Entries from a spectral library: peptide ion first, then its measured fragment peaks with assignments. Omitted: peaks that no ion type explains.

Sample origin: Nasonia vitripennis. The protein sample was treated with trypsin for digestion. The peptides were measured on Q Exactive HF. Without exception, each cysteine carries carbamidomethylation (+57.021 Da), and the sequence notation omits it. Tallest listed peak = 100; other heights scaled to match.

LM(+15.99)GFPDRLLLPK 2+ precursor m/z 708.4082
[101.108,3] [imm(K)];
[120.080,7] [imm(F)];
[129.102,23] [y_1-H2O];
[130.087,4] [y_1-NH3];
[147.112,13] [y_1];
[197.128,5] [b_2-CH4SO];
[226.154,18] [y_2-H2O];
[244.165,100] [y_2];
[254.149,3] [b_3-CH4SO];
[261.126,7] [b_2];
[318.147,7] [b_3];
[357.249,7] [y_3];
[437.219,8] [a_4];
[465.214,1] [b_4];
[473.741,4] [b_8 2+];
[530.287,3] [b_9 2+];
[578.342,3] [y_10 2+];
[619.867,1] [y_11-CH4SO 2+];
[651.866,3] [y_11 2+];
[676.406,32] [prec-CH4SO 2+];
[739.520,3] [y_6];
[946.484,4] [b_8];
[951.599,22] [y_8];
[995.567,7] [b_9-CH4SO];
[1031.576,3] [a_9];
[1059.565,12] [b_9];
[1080.651,10] [y_9-H2O];
[1098.667,1] [y_9];
[1108.650,31] [b_10-CH4SO];
[1138.651,1] [y_10-NH3];
[1144.661,12] [a_10];
[1155.687,16] [y_10];
[1172.648,40] [b_10]
ID confidence: 99%

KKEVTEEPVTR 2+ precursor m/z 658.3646
[175.119,47] [y_1];
[240.169,9] [b_2-NH3];
[257.197,35] [b_2];
[467.293,8] [b_4-H2O];
[472.286,22] [y_4];
[485.305,7] [b_4];
[594.316,62] [y_10 2+];
[601.328,23] [y_5];
[649.348,23] [prec-H2O 2+];
[730.367,25] [y_6];
[831.420,68] [y_7];
[930.496,54] [y_8];
[1041.522,7] [y_9-H2O];
[1059.531,100] [y_9];
[1187.617,10] [y_10]
ID confidence: 99%